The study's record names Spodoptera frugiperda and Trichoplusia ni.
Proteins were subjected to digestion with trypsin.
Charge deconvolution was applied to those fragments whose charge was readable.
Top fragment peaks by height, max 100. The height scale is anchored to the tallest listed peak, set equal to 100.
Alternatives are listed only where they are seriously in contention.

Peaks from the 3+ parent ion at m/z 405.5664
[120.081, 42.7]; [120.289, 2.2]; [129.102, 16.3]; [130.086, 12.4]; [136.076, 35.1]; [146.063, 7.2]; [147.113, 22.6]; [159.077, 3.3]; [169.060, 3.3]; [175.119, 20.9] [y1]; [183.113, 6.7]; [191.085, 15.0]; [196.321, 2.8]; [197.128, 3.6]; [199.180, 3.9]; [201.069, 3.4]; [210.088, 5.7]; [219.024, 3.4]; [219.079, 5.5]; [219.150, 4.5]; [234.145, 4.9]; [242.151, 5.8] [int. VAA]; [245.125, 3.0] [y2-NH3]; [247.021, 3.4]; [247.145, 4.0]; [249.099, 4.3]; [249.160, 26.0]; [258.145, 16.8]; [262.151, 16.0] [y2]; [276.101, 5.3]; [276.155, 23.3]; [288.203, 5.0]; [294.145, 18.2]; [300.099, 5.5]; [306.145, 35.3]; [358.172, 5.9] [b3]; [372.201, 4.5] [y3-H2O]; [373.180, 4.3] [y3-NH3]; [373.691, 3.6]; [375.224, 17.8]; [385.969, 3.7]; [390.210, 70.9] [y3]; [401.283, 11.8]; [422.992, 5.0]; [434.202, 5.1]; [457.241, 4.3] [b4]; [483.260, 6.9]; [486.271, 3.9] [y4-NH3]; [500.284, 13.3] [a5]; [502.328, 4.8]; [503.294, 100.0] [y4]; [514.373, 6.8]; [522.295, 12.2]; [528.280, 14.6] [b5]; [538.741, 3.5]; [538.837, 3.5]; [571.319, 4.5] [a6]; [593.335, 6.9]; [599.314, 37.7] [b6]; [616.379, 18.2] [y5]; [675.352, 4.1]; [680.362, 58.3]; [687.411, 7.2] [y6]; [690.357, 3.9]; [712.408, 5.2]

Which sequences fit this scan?
KNDVAAIIQSR - 0.99

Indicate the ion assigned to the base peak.
m/z 503.294 is y4: the last 4 residues (IQSR), charge 1+.

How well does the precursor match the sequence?
Taking 405.5666 as the calculated m/z, the error equals -0.4 ppm.

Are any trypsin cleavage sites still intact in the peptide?
Yes, 1: after K1.

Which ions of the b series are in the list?
b3, b4, b5 and b6.